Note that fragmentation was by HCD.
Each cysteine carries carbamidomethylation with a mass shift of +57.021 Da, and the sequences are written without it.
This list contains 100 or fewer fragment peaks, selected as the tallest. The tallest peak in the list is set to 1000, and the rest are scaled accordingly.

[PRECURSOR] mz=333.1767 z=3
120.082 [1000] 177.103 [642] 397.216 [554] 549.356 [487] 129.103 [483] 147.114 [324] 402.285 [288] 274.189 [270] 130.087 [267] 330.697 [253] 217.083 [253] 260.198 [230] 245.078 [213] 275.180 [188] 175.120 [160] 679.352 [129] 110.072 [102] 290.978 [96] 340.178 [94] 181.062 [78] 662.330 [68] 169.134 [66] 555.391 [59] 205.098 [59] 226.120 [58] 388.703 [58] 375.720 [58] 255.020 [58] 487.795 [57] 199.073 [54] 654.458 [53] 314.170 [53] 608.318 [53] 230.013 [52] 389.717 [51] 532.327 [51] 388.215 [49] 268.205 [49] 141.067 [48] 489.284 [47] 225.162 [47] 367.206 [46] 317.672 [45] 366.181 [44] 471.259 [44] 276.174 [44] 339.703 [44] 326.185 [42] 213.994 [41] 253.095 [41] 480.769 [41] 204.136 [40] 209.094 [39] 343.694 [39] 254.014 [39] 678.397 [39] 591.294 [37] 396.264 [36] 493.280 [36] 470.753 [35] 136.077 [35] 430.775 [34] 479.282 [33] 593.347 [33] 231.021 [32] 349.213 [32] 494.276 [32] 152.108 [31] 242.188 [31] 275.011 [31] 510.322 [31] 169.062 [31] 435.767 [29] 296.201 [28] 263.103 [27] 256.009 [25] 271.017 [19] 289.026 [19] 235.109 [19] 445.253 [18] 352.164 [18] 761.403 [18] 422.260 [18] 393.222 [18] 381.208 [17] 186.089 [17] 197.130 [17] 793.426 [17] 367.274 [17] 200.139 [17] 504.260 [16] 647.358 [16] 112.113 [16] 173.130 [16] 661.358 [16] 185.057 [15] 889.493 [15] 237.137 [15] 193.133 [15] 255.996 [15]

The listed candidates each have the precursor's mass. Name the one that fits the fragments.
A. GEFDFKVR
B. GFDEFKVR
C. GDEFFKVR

Answer: B
Compare the matched b and y ions: 6 for A, 11 for B and 6 for C.

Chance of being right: 99%
Assigned peaks: [(120.082, "imm(F)"), (175.120, "y1"), (177.103, "a2"), (193.133, "y3-17^2"), (205.098, "b2"), (217.083, "internal DE-28"), (235.109, "internal FD-28"), (245.078, "internal DE"), (263.103, "internal FD"), (274.189, "y2"), (275.180, "y4^2"), (276.174, "internal FK"), (314.170, "y7^3"), (330.697, "y5-18^2"), (339.703, "y5^2"), (388.215, "y6-18^2"), (388.703, "y6-17^2"), (397.216, "y6^2"), (402.285, "y3"), (470.753, "y7^2"), (532.327, "y4-17"), (549.356, "y4"), (678.397, "y5"), (793.426, "y6")]